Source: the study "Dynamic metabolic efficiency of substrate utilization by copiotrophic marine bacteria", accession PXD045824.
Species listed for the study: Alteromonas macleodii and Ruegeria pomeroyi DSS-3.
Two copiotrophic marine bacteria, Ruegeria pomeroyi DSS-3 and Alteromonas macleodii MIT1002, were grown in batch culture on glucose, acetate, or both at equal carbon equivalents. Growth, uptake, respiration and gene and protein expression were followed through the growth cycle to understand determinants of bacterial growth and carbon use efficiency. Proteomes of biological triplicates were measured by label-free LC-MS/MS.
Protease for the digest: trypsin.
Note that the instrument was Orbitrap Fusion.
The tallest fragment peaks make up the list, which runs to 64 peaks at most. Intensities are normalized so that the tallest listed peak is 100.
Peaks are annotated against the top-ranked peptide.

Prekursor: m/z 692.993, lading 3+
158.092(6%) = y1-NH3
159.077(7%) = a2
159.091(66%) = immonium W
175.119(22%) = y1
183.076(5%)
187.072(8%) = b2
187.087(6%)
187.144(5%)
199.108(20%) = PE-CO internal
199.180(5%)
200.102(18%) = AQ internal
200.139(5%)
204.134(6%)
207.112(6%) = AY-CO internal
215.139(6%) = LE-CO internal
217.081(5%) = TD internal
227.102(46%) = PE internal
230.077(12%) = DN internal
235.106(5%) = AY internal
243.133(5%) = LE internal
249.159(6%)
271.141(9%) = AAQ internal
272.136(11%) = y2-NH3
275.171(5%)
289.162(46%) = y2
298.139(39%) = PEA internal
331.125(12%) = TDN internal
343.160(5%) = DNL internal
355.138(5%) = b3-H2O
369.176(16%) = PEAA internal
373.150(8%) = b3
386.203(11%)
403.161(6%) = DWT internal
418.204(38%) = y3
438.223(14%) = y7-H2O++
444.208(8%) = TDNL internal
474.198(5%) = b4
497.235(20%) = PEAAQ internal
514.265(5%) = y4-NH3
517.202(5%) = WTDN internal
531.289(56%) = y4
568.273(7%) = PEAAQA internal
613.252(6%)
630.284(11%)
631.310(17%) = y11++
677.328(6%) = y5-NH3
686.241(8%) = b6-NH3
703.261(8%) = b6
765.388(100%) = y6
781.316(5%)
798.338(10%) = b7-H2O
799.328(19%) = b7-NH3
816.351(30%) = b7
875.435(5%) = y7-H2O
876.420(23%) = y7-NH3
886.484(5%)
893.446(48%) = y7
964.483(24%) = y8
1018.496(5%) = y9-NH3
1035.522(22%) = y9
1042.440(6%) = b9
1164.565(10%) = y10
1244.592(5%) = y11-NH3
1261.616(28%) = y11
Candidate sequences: {"ADWTDNLPEAAQAYLENR": "99%"}
Mods: none | Molecular formula: C90H133N25O32 | Explained intensity: 92% | Species: Ruegeria pomeroyi | Precursor neutral mass: 2075.957 Da